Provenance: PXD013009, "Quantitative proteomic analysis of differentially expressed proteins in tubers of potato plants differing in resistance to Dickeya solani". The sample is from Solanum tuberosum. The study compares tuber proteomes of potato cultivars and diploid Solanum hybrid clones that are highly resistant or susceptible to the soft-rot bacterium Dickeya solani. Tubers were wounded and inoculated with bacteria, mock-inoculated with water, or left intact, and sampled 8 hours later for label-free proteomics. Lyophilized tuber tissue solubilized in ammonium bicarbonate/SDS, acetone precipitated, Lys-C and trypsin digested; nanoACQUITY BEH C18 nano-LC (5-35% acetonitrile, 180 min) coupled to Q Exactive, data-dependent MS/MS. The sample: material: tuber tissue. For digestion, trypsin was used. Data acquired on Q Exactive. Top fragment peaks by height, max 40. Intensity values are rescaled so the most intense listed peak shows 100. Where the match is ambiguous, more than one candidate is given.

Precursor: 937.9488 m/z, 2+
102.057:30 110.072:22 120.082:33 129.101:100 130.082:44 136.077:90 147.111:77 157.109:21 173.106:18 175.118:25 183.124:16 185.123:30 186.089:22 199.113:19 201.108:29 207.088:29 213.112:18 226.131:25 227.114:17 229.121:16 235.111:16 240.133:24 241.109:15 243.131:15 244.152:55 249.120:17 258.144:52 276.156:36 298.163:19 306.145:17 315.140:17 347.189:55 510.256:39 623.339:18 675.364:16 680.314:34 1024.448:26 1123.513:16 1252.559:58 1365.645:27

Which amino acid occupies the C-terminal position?
K, lysine.

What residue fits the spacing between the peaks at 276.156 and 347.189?
The gap is 71.033, which matches alanine (A), residue mass 71.037.

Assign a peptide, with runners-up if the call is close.
1. RFNFDENTVELYAEK (very strong)

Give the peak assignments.
102.057  immonium E
120.082  immonium F
129.101  y1-H2O
136.077  immonium Y
147.111  y1
258.144  y2-H2O
276.156  y2
347.189  y3
510.256  y4
623.339  y5
680.314  b5
1024.448  b8
1123.513  b9
1252.559  b10
1365.645  b11

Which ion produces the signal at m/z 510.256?
The ion y4 accounts for m/z 510.256: the last 4 residues (YAEK), charge 1+.

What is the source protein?
Ribosomal protein (LOC102599656, M1BQ50), residues 79 to 93; number of other genes with the same peptide: 1.

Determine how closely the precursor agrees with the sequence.
A theoretical m/z of 937.9496 puts the error at -0.9 ppm.

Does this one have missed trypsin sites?
Cleavage did not occur after R1; the total is 1.